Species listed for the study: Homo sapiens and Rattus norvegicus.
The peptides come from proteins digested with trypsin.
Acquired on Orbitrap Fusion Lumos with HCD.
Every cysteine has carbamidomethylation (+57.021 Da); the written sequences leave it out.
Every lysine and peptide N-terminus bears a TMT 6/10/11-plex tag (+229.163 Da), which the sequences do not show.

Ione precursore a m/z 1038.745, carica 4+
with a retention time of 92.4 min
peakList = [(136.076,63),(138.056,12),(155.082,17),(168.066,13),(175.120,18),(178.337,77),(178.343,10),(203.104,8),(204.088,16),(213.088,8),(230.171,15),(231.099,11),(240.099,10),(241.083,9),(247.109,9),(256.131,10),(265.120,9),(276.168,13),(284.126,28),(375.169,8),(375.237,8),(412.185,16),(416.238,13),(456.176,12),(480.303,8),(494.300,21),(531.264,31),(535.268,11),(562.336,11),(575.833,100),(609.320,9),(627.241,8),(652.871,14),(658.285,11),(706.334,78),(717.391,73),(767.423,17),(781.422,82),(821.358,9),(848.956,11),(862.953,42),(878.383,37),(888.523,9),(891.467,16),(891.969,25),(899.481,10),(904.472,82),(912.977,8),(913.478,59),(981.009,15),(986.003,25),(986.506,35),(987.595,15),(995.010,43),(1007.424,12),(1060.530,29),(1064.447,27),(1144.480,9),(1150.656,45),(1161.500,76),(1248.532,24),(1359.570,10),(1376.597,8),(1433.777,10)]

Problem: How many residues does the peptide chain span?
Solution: Residue count: 33.

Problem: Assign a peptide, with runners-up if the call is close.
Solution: ADDKVYPGEQYTYMLLATEEQSPGEGDGNCVTR (confidence 99%)

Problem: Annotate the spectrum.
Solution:
y1 +R	175.12
y2 +T	276.17
y3 +V	375.24
y4 +C	535.27
y6 +GN	706.33
y7 +D	821.36
y8 +G	878.38
y9 +E	1007.42
y10 +G	1064.45
y11 +P	1161.50
y12 +S	1248.53
y13 +Q	1376.60
b2 +AD	416.24
b3 +D	531.26
b4 +K	888.52
b5 +V	987.60
b5^2	494.30
b6 +Y	1150.66
b6^2	575.83
b8^2 +PG	652.87
b9 +E	1433.78
b9^2	717.39
b10^2 +Q	781.42
b11^2 +Y	862.95
b12^2 +T	913.48
b13^2 +Y	995.01
b14^2 +M	1060.53
y11-NH3	1144.48
y13-NH3	1359.57
b12-H2O^2	904.47
b13-H2O^2	986.00
PG internal	155.08
TE-CO internal	203.10
TE-H2O internal	213.09
TE internal	231.10
YT-H2O internal	247.11
YT internal	265.12
PGE internal	284.13
PGEQ internal	412.19
PGEGD internal	456.18
Imm-Y	136.08
whole tag	230.17
b13-H2O^2 iso1	986.51

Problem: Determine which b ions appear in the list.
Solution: b2, b3, b4, b5, b6, b8, b9, b10, b11, b12, b13 and b14.

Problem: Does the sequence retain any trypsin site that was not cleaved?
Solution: 1, namely after K4.